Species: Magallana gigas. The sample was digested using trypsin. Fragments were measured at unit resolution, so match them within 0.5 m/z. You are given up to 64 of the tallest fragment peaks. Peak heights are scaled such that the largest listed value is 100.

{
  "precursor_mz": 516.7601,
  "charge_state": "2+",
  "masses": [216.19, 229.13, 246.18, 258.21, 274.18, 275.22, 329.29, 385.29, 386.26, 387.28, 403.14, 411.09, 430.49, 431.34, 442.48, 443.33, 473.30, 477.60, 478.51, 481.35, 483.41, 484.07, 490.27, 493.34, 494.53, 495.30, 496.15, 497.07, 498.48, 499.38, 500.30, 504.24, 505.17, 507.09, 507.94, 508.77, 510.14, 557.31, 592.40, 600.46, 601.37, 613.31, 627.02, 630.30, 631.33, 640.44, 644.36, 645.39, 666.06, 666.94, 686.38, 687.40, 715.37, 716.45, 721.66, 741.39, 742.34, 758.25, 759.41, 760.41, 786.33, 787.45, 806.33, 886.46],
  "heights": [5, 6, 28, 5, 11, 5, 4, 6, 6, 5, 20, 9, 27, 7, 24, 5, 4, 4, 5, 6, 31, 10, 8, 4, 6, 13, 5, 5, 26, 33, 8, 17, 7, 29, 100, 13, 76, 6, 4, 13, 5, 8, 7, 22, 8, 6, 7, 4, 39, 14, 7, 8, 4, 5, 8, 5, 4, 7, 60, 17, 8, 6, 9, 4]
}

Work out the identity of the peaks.
759.41	y6
274.18	b2
758.25	b6
886.46	b7
258.21	y2-NH3
246.18	a2
403.14	b3 or y3
630.30	y5 or b5
507.94	parent-H2O²⁺
760.41	y6 isotope

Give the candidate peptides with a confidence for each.
C[Carbamidomethyl]IENLQQK
Probability correct: 99%

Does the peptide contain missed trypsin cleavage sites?
There are none.

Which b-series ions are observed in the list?
b2, b6 and b7.